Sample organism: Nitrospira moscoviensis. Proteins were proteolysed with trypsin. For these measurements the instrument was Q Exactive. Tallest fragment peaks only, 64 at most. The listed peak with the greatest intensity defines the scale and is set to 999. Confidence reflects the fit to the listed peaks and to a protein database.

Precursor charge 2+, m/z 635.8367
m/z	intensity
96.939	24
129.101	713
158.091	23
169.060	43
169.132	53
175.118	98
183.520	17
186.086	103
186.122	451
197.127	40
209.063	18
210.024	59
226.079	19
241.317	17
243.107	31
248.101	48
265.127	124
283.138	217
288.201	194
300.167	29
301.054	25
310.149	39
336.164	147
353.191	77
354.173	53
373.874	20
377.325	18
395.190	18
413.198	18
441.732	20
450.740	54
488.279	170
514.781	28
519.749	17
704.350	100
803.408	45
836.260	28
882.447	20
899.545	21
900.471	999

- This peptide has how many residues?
  Residue count: 12.

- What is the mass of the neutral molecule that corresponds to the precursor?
  That works out to 1269.659 Da: (m/z − 1.00728) × 2.

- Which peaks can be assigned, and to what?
  y1 at 175.118, y2 at 288.201, y4 at 488.279, y6 at 704.350, y8 at 900.471, y8^2 at 450.740, y9^2 at 514.781, b2 at 186.086, b3 at 243.107, y8-H2O^2 at 441.732, b2-NH3 at 169.060, b3-NH3 at 226.079, b4-H2O at 353.191, b4-NH3 at 354.173, a2 at 158.091, int(PV-CO) at 169.132, int(GK) at 186.122, int(PV) at 197.127, int(NGK) at 300.167, int(PVTD) at 413.198

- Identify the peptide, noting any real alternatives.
  ANGKPVTDAEIR [99%]

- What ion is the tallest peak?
  For m/z 900.471, the assignment is y8: the last 8 residues (PVTDAEIR), charge 1+.

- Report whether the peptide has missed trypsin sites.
  None.

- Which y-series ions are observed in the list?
  y1, y2, y4, y6, y8 and y9.